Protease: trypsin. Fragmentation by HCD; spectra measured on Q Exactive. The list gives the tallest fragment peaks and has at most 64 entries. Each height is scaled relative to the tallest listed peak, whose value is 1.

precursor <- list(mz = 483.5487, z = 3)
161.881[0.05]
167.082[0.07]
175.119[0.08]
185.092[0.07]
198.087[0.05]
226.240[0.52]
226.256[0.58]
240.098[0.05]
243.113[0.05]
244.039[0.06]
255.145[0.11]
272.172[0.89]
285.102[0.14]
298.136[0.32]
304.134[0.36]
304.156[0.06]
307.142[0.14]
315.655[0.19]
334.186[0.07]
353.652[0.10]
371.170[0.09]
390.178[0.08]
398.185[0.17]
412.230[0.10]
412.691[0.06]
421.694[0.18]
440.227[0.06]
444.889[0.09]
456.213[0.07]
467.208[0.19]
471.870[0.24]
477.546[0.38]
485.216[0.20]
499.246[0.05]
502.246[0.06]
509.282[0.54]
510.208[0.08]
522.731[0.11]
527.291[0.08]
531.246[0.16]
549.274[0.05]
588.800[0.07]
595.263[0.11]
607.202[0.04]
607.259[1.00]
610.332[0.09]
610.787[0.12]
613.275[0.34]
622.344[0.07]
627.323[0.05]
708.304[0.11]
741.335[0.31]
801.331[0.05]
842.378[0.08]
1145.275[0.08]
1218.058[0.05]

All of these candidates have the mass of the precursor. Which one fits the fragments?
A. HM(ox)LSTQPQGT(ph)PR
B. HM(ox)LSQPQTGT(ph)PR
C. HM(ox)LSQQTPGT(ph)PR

Selected: C, HM(ox)LSQQTPGT(ph)PR. Matching b and y ions: 7 for A, 9 for B and 16 for C.

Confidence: almost certain
Fragment matches: 175.119 is y1; 243.113 is b4++; 255.145 is y2-NH3; 272.172 is y2; 285.102 is b2; 298.136 is b5-H2O++; 304.134 is y5++; 307.142 is b5++; 334.186 is b3-CH4SO; 371.170 is b6++; 398.185 is b3; 412.230 is y4-H3PO4; 412.691 is b7-H2O++; 421.694 is b7++; 467.208 is b4-H2O; 477.546 is precursor-H2O+++; 485.216 is b4; 509.282 is y5-H3PO4; 510.208 is y4; 549.274 is b5-CH4SO; 595.263 is b5-H2O; 607.259 is y5; 610.332 is y6-H3PO4; 613.275 is b5; 708.304 is y6; 741.335 is b6; 842.378 is b7